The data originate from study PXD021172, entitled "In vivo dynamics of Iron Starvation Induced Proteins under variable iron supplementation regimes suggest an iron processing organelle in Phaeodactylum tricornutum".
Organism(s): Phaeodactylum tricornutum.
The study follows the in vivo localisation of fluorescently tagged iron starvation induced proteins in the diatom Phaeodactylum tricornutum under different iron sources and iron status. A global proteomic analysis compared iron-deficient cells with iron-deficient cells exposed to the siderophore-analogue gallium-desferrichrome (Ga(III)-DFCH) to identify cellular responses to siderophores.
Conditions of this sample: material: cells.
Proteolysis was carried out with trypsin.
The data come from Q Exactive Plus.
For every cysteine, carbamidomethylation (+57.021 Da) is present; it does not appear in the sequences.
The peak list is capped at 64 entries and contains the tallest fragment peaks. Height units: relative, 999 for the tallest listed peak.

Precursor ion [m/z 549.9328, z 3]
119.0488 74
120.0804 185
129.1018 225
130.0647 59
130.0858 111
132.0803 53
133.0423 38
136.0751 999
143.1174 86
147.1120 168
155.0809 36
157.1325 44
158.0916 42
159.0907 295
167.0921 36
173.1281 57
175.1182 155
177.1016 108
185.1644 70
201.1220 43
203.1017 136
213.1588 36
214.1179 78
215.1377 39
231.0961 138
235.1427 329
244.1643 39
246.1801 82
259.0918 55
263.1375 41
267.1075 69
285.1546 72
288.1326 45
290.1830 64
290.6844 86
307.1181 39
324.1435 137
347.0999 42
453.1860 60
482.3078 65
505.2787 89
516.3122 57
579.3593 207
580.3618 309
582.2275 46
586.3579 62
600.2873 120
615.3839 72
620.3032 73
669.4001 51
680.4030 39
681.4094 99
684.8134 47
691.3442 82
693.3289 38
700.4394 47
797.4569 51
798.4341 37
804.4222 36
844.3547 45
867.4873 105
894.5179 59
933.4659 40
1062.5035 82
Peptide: YVWHEELADCVVK
Confidence: very high, 99%
Elemental formula: C75H110N18O22S; Monoisotopic mass: 1646.7763 Da; Error: +0.2 ppm; Matched intensity: 55%; Cleavages seen: 11 of 12; Neutral mass: 1646.777 Da
Peak annotations: {"129.1018": "y1-H2O+", "130.0858": "y1-NH3+", "133.0423": "immonium C(cam)", "136.0751": "immonium Y", "147.1120": "y1+", "159.0907": "immonium W", "173.1281": "y3++", "231.0961": "int. EE-CO", "235.1427": "a2+", "246.1801": "y2+", "259.0918": "int. EE", "263.1375": "b2+", "267.1075": "int. HE", "324.1435": "int. WH", "347.0999": "int. ADC", "453.1860": "int. WHE", "505.2787": "y4+", "582.2275": "int. WHEE", "600.2873": "y10++", "620.3032": "y5+", "684.8134": "y11-NH3++", "691.3442": "y6+", "693.3289": "y11++", "804.4222": "y7+", "844.3547": "b6+", "933.4659": "y8+", "1062.5035": "y9+"}